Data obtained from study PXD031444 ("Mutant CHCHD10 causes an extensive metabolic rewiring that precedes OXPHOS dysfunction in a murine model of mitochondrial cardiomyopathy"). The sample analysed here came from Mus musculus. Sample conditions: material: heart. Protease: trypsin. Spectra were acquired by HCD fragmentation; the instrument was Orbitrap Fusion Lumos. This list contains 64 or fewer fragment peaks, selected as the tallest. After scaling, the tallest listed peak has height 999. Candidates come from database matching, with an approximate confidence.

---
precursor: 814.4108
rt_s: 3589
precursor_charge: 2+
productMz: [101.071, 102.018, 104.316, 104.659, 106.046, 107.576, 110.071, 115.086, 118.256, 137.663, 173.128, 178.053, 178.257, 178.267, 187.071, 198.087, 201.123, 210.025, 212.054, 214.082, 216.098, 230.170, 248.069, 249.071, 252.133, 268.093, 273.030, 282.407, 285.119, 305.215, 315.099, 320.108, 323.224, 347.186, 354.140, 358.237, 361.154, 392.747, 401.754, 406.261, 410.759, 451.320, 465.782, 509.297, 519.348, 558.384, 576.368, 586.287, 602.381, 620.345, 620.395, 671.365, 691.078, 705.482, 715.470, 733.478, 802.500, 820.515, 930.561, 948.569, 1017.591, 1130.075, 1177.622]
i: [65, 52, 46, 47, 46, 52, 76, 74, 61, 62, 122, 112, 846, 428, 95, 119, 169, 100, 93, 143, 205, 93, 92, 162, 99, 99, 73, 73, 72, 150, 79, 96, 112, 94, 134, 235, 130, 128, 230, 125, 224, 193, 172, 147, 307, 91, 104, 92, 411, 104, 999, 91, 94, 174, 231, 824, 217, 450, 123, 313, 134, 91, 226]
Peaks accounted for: 249.07: y2, 320.11: y3, 406.26: b1, 519.35: b2, 620.40: b3, 733.48: b4, 820.52: b5, 948.57: b6, 602.38: b3-H2O, 715.47: b4-H2O, 802.50: b5-H2O, 930.56: b6-H2O, 1177.62: b8-H2O, 705.48: a4, 173.13: int IS-CO, 187.07: int AD, 198.09: int SQ-H2O, 201.12: int IS, 216.10: int SQ, 248.07: int C[+57.0215]S, 361.15: int C[+57.0215]SL, 101.07: imm(Q), 305.22: intact tag
Assignment: [+304.2071]-TLTISQC[+57.0215]SLADD (confidence 99%)
PTMs: a TMTpro tag on the N-terminus and carbamidomethylation on C7
Error: -1.5 ppm
Explained intensity: 52%
Species: Mus musculus
Precursor neutral mass: 1626.807 Da
Termini: one end was not made by the enzyme
Order not shown by the fragments: C7-L9